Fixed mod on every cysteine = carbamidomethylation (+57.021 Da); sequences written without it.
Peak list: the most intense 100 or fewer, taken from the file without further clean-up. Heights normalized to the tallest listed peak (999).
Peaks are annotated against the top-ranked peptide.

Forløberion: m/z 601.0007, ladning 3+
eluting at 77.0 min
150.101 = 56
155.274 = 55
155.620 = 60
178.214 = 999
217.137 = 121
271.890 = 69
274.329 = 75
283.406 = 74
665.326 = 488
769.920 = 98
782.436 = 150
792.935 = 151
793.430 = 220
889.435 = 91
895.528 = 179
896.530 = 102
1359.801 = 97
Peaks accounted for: 665.326 y5; 782.436 b6; 895.528 b7 +L; 889.435 y7-NH3; 896.530 b7 13C
Candidate sequences: {"SK[GG]LLPELLQPYTER": "60%", "anything else": "40%"}
Neutral mass: 1799.980 Da

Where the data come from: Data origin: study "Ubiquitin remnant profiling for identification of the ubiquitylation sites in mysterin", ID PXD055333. The sample derives from Homo sapiens. Conditions of this sample: strain: HEK293T; material: cells; extract: K-ε-GG ubiquitin remnant peptide enrichment. Enzyme used for proteolysis: trypsin. Spectra from Orbitrap Fusion Lumos, fragmentation method HCD.